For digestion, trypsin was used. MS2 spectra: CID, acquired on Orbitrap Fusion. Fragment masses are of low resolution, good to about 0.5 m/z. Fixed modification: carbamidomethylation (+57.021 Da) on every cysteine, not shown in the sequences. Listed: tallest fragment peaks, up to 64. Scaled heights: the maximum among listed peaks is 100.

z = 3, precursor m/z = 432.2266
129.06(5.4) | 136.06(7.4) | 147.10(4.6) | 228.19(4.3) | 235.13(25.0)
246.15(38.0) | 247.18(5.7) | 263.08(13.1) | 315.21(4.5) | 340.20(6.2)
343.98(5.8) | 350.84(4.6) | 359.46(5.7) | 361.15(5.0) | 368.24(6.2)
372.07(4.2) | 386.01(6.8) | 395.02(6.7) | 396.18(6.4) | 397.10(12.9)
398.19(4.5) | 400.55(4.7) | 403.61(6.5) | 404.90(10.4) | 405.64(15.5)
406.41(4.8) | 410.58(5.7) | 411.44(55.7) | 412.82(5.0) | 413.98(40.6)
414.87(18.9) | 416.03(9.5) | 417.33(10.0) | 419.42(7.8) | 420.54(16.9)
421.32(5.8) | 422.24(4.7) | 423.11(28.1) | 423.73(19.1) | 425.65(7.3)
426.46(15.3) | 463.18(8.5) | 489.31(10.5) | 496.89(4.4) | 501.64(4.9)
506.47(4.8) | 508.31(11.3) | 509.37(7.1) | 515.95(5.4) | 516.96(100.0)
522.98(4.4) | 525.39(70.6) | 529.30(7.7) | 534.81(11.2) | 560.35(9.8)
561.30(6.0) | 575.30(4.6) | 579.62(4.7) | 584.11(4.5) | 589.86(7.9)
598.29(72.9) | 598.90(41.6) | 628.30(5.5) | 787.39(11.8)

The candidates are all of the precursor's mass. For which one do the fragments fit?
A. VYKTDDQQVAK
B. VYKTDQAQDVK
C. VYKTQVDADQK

VYKTDQAQDVK, choice B. Matched ions (b and y): 7 for A, 11 for B and 6 for C.

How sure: firm
Ion assignments:
ion	m/z
y1	147.10
y2	246.15
y3	361.15
y4	489.31
y5	560.35
y9²⁺	516.96
y10²⁺	598.29
b2	263.08
b6²⁺	368.24
b9²⁺	525.39
y2-H2O	228.19
a2	235.13
parent-H2O³⁺	426.46
Y immonium	136.06